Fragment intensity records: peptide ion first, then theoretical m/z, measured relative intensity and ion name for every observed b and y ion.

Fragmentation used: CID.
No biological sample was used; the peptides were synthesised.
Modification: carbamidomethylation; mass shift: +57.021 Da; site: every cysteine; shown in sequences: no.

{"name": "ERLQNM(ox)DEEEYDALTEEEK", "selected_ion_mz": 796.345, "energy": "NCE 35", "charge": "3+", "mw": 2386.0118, "masses": [1639.654, 1453.590, 1355.585, 1226.542, 1161.484, 1097.500, 1056.439, 1032.442, 934.436, 930.870, 927.397, 903.399, 876.873, 820.331, 819.409, 788.372, 784.812, 748.372, 727.299, 645.767, 641.337, 635.288, 613.775, 581.246, 549.253, 534.241, 527.294, 516.724, 467.722, 410.208, 405.198, 374.690, 286.151, 276.155], "heights": [1.4, 1.8, 6.1, 8.8, 4.2, 41.6, 7.5, 4.1, 45.8, 3.1, 44.9, 4.1, 45.1, 81.8, 25.0, 12.0, 74.4, 57.4, 61.2, 69.3, 1.5, 100.0, 2.9, 15.4, 4.3, 42.5, 10.2, 8.8, 1.5, 0.7, 15.0, 2.2, 1.5, 5.9], "annotation": ["b13", "b11", "y11", "y10", "b9", "y9", "b17 2+", "b8", "y8", "y15 2+", "b15 2+", "b7", "b14 2+", "b13 2+", "y7", "b6", "b12 2+", "y6", "b11 2+", "b10 2+", "b5", "y5", "y10 2+", "b9 2+", "y9 2+", "y4", "b4", "b8 2+", "y8 2+", "y7 2+", "y3", "y6 2+", "b2", "y2"]}

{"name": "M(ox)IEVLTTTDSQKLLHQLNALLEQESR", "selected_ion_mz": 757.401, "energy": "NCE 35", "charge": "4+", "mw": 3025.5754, "masses": [1437.745, 1383.735, 1300.686, 1269.680, 1254.672, 1213.138, 1172.627, 1162.614, 1133.609, 1107.524, 1077.067, 1061.566, 1059.543, 1041.549, 1020.492, 1004.053, 984.527, 951.495, 945.500, 927.985, 922.826, 922.484, 905.465, 896.507, 879.812, 879.470, 874.463, 863.956, 836.784, 795.426, 793.770, 775.412, 761.379, 741.729, 738.884, 719.376, 718.381, 708.047, 694.701, 682.342, 669.704, 656.687, 650.846, 648.295, 640.694, 618.992, 602.322, 598.007, 576.306, 555.309, 530.275, 519.252, 517.614, 489.238, 473.254, 391.194, 390.169, 381.193, 262.151, 261.127, 260.130], "heights": [0.7, 0.1, 2.1, 1.9, 2.5, 2.0, 5.4, 1.5, 12.8, 0.7, 6.9, 7.9, 6.8, 1.3, 5.5, 7.0, 6.6, 6.6, 8.6, 6.3, 100.0, 1.9, 2.8, 3.6, 39.5, 3.2, 10.0, 6.1, 9.0, 3.6, 11.5, 8.3, 1.5, 56.8, 22.7, 9.8, 13.3, 3.8, 8.0, 8.4, 7.0, 6.1, 7.3, 20.8, 3.5, 6.9, 6.6, 2.5, 2.6, 2.4, 3.4, 11.3, 1.5, 6.2, 3.4, 5.4, 6.3, 1.7, 3.1, 5.3, 0.6], "annotation": ["y12", "y24 2+", "y11", "y22 2+", "b22 2+", "y21 2+", "y10", "y20 2+", "b20 2+", "b10", "b19 2+", "y18 2+", "y9", "b18 2+", "b9", "y17 2+", "b17 2+", "b25 3+", "y8", "b16 2+", "y24 3+", "b24 3+", "b8", "y15 2+", "y23 3+", "b23 3+", "y7", "b15 2+", "b22 3+", "b14 2+", "b21 3+", "y20 3+", "y6", "y19 3+", "b13 2+", "y12 2+", "b19 3+", "y18 3+", "b18 3+", "b12 2+", "y17 3+", "b17 3+", "y11 2+", "y5", "y16 3+", "b16 3+", "b5", "y15 3+", "b15 3+", "y14 3+", "y9 2+", "y4", "y13 3+", "b4", "y8 2+", "y3", "b3", "y6 2+", "y2", "b2", "y4 2+"]}

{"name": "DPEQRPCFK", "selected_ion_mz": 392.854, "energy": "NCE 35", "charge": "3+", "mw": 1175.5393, "masses": [883.373, 835.424, 707.366, 626.289, 551.265, 531.263, 515.724, 482.737, 470.188, 454.212, 442.190, 418.216, 354.187, 342.130, 313.648, 294.181, 276.136, 213.087, 147.113], "heights": [0.1, 0.1, 0.5, 0.8, 28.3, 19.2, 2.9, 100.0, 2.8, 1.4, 2.1, 80.1, 9.7, 11.8, 18.6, 1.2, 12.3, 18.2, 1.1], "annotation": ["b7", "y6", "y5", "b5", "y4", "y8 2+", "b8 2+", "y7 2+", "b4", "y3", "b7 2+", "y6 2+", "y5 2+", "b3", "b5 2+", "y2", "y4 2+", "b2", "y1"]}

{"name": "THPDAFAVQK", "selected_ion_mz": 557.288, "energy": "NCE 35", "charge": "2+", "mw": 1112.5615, "masses": [1012.521, 967.463, 875.462, 839.405, 778.409, 740.336, 669.299, 663.382, 592.345, 522.231, 506.764, 484.235, 451.194, 445.277, 438.235, 420.206, 374.240, 370.672, 336.167, 275.171, 239.114], "heights": [0.1, 9.2, 100.0, 1.5, 1.0, 2.2, 0.5, 1.7, 0.6, 0.3, 3.1, 0.1, 0.9, 0.8, 1.6, 0.5, 0.5, 0.2, 0.3, 0.5, 34.6], "annotation": ["y9", "b9", "y8", "b8", "y7", "b7", "b6", "y6", "y5", "b5", "y9 2+", "b9 2+", "b4", "y4", "y8 2+", "b8 2+", "y3", "b7 2+", "b3", "y2", "b2"]}

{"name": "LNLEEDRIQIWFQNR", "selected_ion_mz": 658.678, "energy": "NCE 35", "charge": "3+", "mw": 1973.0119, "masses": [1557.806, 1410.738, 1375.723, 1260.696, 1224.658, 1111.574, 1104.595, 991.511, 983.516, 930.971, 900.457, 873.950, 870.432, 863.452, 843.436, 817.408, 779.407, 752.886, 750.368, 714.330, 705.872, 688.365, 630.852, 612.833, 599.304, 564.289, 552.801, 496.259, 492.261, 470.261, 435.719, 432.230, 417.220, 375.688, 341.218, 289.162, 282.648, 228.134, 209.114], "heights": [0.1, 0.6, 0.1, 0.1, 9.2, 9.4, 1.1, 8.0, 6.7, 28.1, 1.5, 100.0, 5.2, 30.7, 4.0, 62.3, 11.4, 47.9, 59.1, 2.7, 14.5, 12.8, 9.2, 21.9, 5.3, 42.7, 2.6, 2.9, 4.9, 8.0, 2.0, 7.0, 14.9, 9.3, 8.4, 3.4, 1.5, 20.4, 0.1], "annotation": ["b12", "b11", "y10", "y9", "b10", "b9", "y8", "y7", "b8", "y14 2+", "b14 2+", "y13 2+", "b7", "y6", "b13 2+", "y12 2+", "b12 2+", "y11 2+", "y5", "b6", "b11 2+", "y10 2+", "y9 2+", "b10 2+", "b5", "y4", "y8 2+", "y7 2+", "b8 2+", "b4", "b7 2+", "y6 2+", "y3", "y5 2+", "b3", "y2", "y4 2+", "b2", "y3 2+"]}

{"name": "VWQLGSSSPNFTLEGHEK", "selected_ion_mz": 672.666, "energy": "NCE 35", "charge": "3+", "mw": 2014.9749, "masses": [1345.638, 1258.606, 1203.579, 1171.574, 1074.521, 1056.511, 960.479, 958.961, 935.442, 870.921, 865.921, 845.415, 813.410, 801.892, 758.383, 745.350, 716.839, 712.362, 629.807, 599.278, 586.291, 584.319, 527.298, 480.743, 470.236, 414.214, 413.214, 407.209, 300.143, 286.155, 276.155], "heights": [0.1, 0.3, 0.1, 0.9, 0.4, 0.5, 1.8, 2.3, 0.9, 1.0, 75.3, 1.6, 1.2, 61.9, 1.9, 100.0, 23.2, 1.8, 8.9, 2.6, 10.4, 7.4, 21.8, 1.2, 2.4, 24.4, 1.1, 0.4, 0.5, 20.4, 0.6], "annotation": ["y12", "y11", "b11", "y10", "y9", "b10", "y8", "y17 2+", "b17 2+", "b16 2+", "y16 2+", "b8", "y7", "y15 2+", "b7", "y14 2+", "y13 2+", "y6", "y11 2+", "y5", "y10 2+", "b5", "b4", "y8 2+", "y4", "b3", "y3", "y7 2+", "y5 2+", "b2", "y2"]}

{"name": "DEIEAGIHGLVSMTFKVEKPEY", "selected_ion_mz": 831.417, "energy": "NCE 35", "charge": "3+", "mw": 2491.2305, "masses": [1827.931, 1728.863, 1627.840, 1600.768, 1570.819, 1457.734, 1453.699, 1358.666, 1352.651, 1271.634, 1221.611, 1156.086, 1140.594, 1134.579, 1124.588, 1091.564, 1068.046, 1043.038, 1039.546, 1035.510, 1003.524, 978.990, 968.006, 939.495, 922.427, 914.469, 892.477, 882.953, 865.405, 814.424, 800.887, 764.383, 729.371, 728.346, 727.353, 679.837, 665.314, 636.321, 615.262, 611.309, 570.800, 558.241, 536.271, 520.277, 518.259, 487.203, 433.206, 408.177, 382.695, 358.161, 333.161, 311.124, 245.077], "heights": [0.5, 0.3, 0.3, 2.9, 0.5, 3.3, 3.5, 5.2, 9.1, 4.8, 10.0, 36.5, 7.6, 16.0, 51.8, 21.1, 100.0, 21.0, 12.6, 17.3, 62.4, 24.9, 58.5, 25.7, 7.9, 16.0, 19.4, 67.3, 15.8, 68.7, 38.0, 59.3, 12.0, 21.7, 15.6, 15.0, 36.4, 3.5, 9.3, 5.3, 11.3, 8.2, 13.4, 7.5, 9.4, 5.8, 2.0, 17.6, 2.0, 9.2, 1.3, 6.1, 4.1], "annotation": ["b17", "b16", "y14", "b15", "y13", "y12", "b14", "y11", "b13", "y10", "b12", "b21 2+", "y9", "b11", "y20 2+", "b20 2+", "y19 2+", "b19 2+", "y8", "b10", "y18 2+", "b18 2+", "y17 2+", "y16 2+", "b9", "b17 2+", "y7", "y15 2+", "b8", "y14 2+", "b15 2+", "y6", "y12 2+", "b7", "b14 2+", "y11 2+", "y5", "y10 2+", "b6", "b12 2+", "y9 2+", "b5", "y4", "y8 2+", "b10 2+", "b4", "b8 2+", "y3", "y6 2+", "b3", "y5 2+", "y2", "b2"]}

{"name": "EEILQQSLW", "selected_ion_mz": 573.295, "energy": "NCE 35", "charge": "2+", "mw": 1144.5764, "masses": [1016.541, 941.494, 887.499, 828.410, 774.414, 741.378, 661.330, 613.319, 533.272, 485.261, 405.213, 372.177, 318.181, 259.092, 205.097], "heights": [8.7, 100.0, 1.3, 7.8, 8.9, 43.9, 24.7, 29.2, 39.3, 19.3, 30.8, 10.4, 9.5, 3.0, 50.6], "annotation": ["y8", "b8", "y7", "b7", "y6", "b6", "y5", "b5", "y4", "b4", "y3", "b3", "y2", "b2", "y1"]}

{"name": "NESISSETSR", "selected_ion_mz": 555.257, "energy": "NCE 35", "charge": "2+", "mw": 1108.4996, "masses": [995.464, 935.395, 866.421, 848.363, 779.389, 747.316, 666.305, 618.273, 579.273, 531.241, 498.236, 492.241, 444.209, 433.714, 363.199, 333.656, 331.125, 290.140, 262.151, 244.093, 175.119], "heights": [0.4, 0.9, 90.4, 5.3, 28.4, 4.6, 100.0, 1.3, 26.2, 11.7, 5.0, 15.2, 8.4, 1.3, 15.0, 0.2, 9.7, 0.1, 2.8, 29.9, 0.5], "annotation": ["y9", "b9", "y8", "b8", "y7", "b7", "y6", "b6", "y5", "b5", "y9 2+", "y4", "b4", "y8 2+", "y3", "y6 2+", "b3", "y5 2+", "y2", "b2", "y1"]}

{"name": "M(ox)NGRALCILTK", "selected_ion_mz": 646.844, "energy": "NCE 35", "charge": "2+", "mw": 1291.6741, "masses": [1146.576, 1145.646, 1045.528, 1031.603, 974.582, 932.444, 819.360, 818.480, 747.443, 659.329, 634.359, 573.792, 546.245, 523.268, 516.305, 487.794, 475.208, 474.329, 466.726, 410.184, 374.225, 361.245, 330.168, 319.107, 317.683, 262.086, 248.160], "heights": [44.0, 2.1, 100.0, 3.6, 0.6, 66.3, 28.3, 11.8, 6.6, 16.6, 18.8, 22.7, 5.0, 11.9, 8.3, 1.7, 10.6, 10.6, 39.8, 20.0, 2.4, 30.5, 2.3, 0.5, 0.7, 2.5, 33.2], "annotation": ["b10", "y10", "b9", "y9", "y8", "b8", "b7", "y7", "y6", "b6", "y5", "b10 2+", "b5", "b9 2+", "y9 2+", "y8 2+", "b4", "y4", "b8 2+", "b7 2+", "y6 2+", "y3", "b6 2+", "b3", "y5 2+", "b2", "y2"]}

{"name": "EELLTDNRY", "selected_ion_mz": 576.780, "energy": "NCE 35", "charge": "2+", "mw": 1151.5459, "masses": [1023.511, 971.479, 894.468, 815.378, 781.384, 701.335, 668.300, 586.308, 567.252, 512.259, 486.243, 485.261, 452.225, 447.738, 391.196, 372.177, 338.182, 334.654, 284.130, 259.092, 182.081], "heights": [0.1, 1.5, 12.0, 0.3, 25.6, 3.0, 100.0, 1.0, 46.5, 0.3, 4.9, 7.8, 14.5, 9.3, 3.1, 9.8, 2.8, 0.1, 0.1, 6.5, 2.0], "annotation": ["y8", "b8", "y7", "b7", "y6", "b6", "y5", "b5", "y4", "y8 2+", "b8 2+", "b4", "y3", "y7 2+", "y6 2+", "b3", "y2", "y5 2+", "y4 2+", "b2", "y1"]}

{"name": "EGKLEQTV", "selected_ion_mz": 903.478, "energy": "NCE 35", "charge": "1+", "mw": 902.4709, "masses": [786.399, 774.436, 717.414, 685.352, 589.319, 557.293, 476.235, 428.250, 347.193, 315.166], "heights": [100.0, 31.4, 38.0, 81.1, 10.8, 70.9, 4.3, 34.3, 3.2, 9.6], "annotation": ["b7", "y7", "y6", "b6", "y5", "b5", "y4", "b4", "y3", "b3"]}